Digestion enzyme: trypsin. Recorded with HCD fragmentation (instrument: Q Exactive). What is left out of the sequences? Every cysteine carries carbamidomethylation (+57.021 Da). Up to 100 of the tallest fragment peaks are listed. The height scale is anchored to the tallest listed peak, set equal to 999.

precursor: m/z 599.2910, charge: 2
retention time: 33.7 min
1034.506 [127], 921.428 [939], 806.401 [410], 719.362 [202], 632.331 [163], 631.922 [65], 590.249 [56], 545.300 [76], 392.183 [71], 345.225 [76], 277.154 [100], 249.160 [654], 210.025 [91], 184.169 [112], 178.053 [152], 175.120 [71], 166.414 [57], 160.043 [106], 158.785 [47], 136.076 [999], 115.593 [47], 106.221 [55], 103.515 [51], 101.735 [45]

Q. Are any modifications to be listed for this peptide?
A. Negative.

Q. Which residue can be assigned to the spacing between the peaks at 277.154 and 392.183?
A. The spacing of 115.029 matches aspartate (D), whose residue mass is 115.027.

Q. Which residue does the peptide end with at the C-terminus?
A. Arginine [R].

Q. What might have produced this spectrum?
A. YLDSSSAEAVR
Confidence in the match: 0.99
Other possibilities: none in contention

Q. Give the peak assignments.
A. {"136.076": "immonium Y", "175.120": "y1", "249.160": "a2", "277.154": "b2", "345.225": "y3", "392.183": "b3", "545.300": "y5", "632.331": "y6", "719.362": "y7", "806.401": "y8", "921.428": "y9", "1034.506": "y10"}

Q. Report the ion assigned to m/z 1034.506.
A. What appears at m/z 1034.506 is y10, namely the last 10 residues (LDSSSAEAVR), charge 1+.

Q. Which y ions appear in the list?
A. y1, y3, y5, y6, y7, y8, y9 and y10.

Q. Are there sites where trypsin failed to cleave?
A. Zero.

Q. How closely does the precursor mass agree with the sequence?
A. The mass error is +0.1 ppm, as the calculated m/z is 599.2909.